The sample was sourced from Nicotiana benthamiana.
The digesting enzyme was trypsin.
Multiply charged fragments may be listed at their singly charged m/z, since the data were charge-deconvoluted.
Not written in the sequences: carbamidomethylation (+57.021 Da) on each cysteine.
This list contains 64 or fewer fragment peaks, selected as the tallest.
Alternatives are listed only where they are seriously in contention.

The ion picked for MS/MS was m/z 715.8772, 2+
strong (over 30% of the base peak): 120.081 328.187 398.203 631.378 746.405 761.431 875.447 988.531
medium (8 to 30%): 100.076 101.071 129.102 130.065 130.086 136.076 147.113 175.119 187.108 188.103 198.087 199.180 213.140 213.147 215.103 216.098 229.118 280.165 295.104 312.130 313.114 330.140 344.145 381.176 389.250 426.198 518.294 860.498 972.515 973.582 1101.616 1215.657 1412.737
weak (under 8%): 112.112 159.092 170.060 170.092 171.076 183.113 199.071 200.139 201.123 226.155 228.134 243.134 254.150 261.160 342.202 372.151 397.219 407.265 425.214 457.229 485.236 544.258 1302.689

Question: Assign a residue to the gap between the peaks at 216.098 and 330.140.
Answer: Here the gap is 114.042, a match for asparagine (N) with its residue mass of 114.043.

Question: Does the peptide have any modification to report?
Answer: Negative.

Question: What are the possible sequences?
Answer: QSNILEDLETLR [99%]

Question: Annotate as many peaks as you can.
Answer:
| m/z | ion |
|---|---|
| 101.071 | a1 |
| 175.119 | y1 |
| 188.103 | a2 |
| 198.087 | b2-H2O |
| 199.071 | b2-NH3 |
| 200.139 | int. NI-CO |
| 201.123 | int. DL-CO |
| 216.098 | b2 |
| 228.134 | int. NI |
| 229.118 | int. DL |
| 243.134 | int. LE |
| 312.130 | b3-H2O |
| 313.114 | b3-NH3 |
| 330.140 | b3 |
| 389.250 | y3 |
| 425.214 | b4-H2O |
| 426.198 | b4-NH3 |
| 518.294 | y4 |
| 631.378 | y5 |
| 746.405 | y6 |
| 875.447 | y7 |
| 988.531 | y8 |
| 1101.616 | y9 |
| 1215.657 | y10 |
| 1302.689 | y11 |

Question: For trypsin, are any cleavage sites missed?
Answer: There are none.

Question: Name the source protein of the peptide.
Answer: Coatomer subunit delta (LOC104243931, A0A1U7XZX7, Nicotiana sylvestris), residues 73 to 84 (not unique: other genes encoding it, 5).